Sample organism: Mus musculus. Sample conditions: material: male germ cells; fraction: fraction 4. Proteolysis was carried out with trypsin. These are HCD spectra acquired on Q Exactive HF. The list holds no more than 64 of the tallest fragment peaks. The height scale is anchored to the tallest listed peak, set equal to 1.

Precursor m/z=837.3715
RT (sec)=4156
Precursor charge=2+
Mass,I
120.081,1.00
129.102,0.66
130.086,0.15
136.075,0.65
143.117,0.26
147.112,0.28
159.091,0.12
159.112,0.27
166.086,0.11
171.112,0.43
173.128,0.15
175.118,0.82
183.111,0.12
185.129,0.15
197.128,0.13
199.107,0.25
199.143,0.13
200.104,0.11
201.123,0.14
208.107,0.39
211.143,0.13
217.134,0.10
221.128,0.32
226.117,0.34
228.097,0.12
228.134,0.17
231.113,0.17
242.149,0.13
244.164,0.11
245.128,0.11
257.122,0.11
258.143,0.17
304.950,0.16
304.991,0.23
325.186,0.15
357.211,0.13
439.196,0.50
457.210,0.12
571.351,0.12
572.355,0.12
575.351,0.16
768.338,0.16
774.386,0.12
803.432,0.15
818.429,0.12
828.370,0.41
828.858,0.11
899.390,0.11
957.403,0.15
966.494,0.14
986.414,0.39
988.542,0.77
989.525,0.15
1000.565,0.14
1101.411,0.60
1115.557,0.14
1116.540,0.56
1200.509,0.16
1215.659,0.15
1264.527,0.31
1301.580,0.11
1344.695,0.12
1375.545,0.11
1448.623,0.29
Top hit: QPFTVN[Deamidated]SMSGFGMNR
Confidence in the match: 0.98
Other contenders: none close
Modifications: deamidation on N6
Chemical formula: C71H108N20O23S2
Precursor error: -3.2 ppm
Intensity explained: 28%
Protein: CCR4-NOT transcription complex subunit 2 (Cnot2, Q8C5L3)
Organism: Mus musculus
Measured neutral mass: 1672.728 Da
Ions assigned: Imm-F = 120.08; y1 = 175.12; b2-18 = 208.11; b2 = 226.12; b4-17 = 457.21; y7 = 768.34; parent-18(2+) = 828.37; parent-17(2+) = 828.86; y8 = 899.39; y9 = 986.41; y11 = 1200.51; y13 = 1448.62